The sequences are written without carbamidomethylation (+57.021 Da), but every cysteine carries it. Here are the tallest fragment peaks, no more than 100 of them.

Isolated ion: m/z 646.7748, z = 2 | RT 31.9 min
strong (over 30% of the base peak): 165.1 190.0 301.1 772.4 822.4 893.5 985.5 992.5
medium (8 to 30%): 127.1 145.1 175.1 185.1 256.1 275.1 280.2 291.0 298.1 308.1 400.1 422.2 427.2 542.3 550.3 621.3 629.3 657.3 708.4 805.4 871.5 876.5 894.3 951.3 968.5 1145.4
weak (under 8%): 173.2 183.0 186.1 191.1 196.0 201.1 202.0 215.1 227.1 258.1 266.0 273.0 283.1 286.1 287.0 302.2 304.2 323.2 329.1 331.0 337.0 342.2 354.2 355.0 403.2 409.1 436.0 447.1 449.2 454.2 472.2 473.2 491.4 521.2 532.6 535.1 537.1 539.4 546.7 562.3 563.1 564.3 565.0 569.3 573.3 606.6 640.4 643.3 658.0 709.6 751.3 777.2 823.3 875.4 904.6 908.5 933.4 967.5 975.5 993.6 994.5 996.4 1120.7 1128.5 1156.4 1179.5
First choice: FCNVDDDELR(+10.01) (confident, 99%)
Molecular formula: C46[13C]6H79N11[15N]4O21S | Calculated monoisotopic mass: 1291.5378 Da | Intensity explained: 31% | Cleavages seen: 9 of 9 | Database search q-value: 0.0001 | Neutral mass: 1291.535 Da | Order not shown by the fragments: none
Fragment annotation: y8+ at 985.5; y6+ at 772.4; y5+ at 657.3; b2+ at 308.1; y7+ at 871.5; y4+ at 542.3; y3+ at 427.2; y8-NH3+ at 968.5; y2+ at 298.1; y1+ at 185.1; b3+ at 422.2; y9+ at 1145.4; a2+ at 280.2; y9-NH3+ at 1128.5; y9++ at 573.3; b6+ at 751.3; b4+ at 521.2; y8-H2O+ at 967.5

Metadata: Sampled organism(s): Homo sapiens. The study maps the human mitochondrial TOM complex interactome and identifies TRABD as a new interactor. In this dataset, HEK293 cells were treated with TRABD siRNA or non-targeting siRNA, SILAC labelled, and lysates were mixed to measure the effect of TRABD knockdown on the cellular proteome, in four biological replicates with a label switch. Digestion protease: trypsin. Note that the data were acquired on Orbitrap Ascend with HCD fragmentation. The fragment scans are low resolution (about ±0.5 m/z).